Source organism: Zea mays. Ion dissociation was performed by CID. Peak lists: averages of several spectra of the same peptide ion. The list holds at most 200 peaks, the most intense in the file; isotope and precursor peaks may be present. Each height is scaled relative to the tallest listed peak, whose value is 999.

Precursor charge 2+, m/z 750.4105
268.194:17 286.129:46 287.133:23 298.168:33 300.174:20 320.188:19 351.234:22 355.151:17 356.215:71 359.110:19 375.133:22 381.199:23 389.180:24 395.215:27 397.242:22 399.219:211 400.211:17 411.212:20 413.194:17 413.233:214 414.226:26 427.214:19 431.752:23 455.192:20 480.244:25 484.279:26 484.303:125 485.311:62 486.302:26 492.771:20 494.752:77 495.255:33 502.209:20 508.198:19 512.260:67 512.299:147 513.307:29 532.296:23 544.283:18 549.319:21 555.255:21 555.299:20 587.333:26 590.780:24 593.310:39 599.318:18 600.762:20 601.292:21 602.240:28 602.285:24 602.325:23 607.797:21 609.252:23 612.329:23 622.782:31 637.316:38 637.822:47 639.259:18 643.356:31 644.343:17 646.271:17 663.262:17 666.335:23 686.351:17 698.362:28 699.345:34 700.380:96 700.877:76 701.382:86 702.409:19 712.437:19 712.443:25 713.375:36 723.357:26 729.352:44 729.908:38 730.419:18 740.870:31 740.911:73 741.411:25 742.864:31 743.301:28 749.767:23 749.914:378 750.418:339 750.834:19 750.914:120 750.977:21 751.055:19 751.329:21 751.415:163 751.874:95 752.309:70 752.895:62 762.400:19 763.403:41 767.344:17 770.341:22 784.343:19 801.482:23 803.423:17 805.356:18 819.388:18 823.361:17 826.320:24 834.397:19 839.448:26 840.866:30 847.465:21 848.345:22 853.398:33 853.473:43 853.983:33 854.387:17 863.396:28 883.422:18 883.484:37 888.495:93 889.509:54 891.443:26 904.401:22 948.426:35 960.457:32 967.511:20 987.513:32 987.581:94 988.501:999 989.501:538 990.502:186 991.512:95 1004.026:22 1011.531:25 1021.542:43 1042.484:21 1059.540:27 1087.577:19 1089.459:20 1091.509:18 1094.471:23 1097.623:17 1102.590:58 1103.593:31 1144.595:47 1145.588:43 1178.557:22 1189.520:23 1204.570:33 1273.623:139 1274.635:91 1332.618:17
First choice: LIEGVPETMELLR [near certain, 99%]
Modifications: none; Elemental formula: C66H114N16O21S; Monoisotopic mass: 1498.8065 Da
Fragment assignments: y6+ = 762.400, y7+ = 891.443, y8+ = 988.501, y8++ = 494.752, y9+ = 1087.577, y9++ = 544.283, y10+ = 1144.595, y11+ = 1273.623, y11++ = 637.316, b3+ = 356.215, b4+ = 413.233, b5+ = 512.299, b8+ = 839.448, y5-H2O+ = 643.356, y5-NH3+ = 644.343, b4-H2O+ = 395.215, a5+ = 484.303, int. IEGV = 399.219, int. VPET = 427.214, a5+ iso1 = 485.311, y8++ iso1 = 495.255, b5+ iso1 = 513.307, y11++ iso1 = 637.822, y8+ iso1 = 989.501, y8+ iso2 = 990.502, y8+ iso3 = 991.512, y10+ iso1 = 1145.588, y11+ iso1 = 1274.635